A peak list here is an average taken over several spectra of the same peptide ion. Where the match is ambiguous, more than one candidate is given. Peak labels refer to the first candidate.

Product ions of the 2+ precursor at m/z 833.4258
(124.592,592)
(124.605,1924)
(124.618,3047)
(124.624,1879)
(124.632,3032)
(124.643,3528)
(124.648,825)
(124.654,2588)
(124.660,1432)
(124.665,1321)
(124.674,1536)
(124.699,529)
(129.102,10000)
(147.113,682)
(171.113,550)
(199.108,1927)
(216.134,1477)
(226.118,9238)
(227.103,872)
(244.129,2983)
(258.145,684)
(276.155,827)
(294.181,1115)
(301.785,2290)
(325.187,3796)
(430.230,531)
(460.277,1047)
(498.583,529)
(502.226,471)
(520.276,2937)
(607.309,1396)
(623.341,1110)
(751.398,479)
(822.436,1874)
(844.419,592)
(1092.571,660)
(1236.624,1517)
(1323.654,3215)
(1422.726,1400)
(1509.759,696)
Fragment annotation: 147.113 = y1 +K; 276.155 = y2 +E; 460.277 = y4 +AI; 623.341 = y5 +Y; 751.398 = y6 +Q; 822.436 = y7 +A; 1092.571 = y10 +GNV; 1236.624 = y12 +GS; 1323.654 = y13 +S; 1422.726 = y14 +V; 1509.759 = y15 +S; 244.129 = b2 +[+57.0215]-VS; 430.230 = b4 +VS; 844.419 = b9; 258.145 = y2-H2O; 226.118 = b2-H2O; 325.187 = b3-H2O; 129.102 = a1; 216.134 = a2; 171.113 = VA internal
Peptide call: [+57.0215]-VSVSGSGNVAQYAIEK (0.99)
Modifications: carbamidomethylation on the N-terminus
Monoisotopic mass: 1664.8370 Da
Backbone bonds with an ion: 11 of 15
Protein: NADP-specific glutamate dehydrogenase (gdhA, P00370)
Organism: Escherichia coli

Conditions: The biological material was derived from Escherichia coli. Fragment ions were generated by HCD.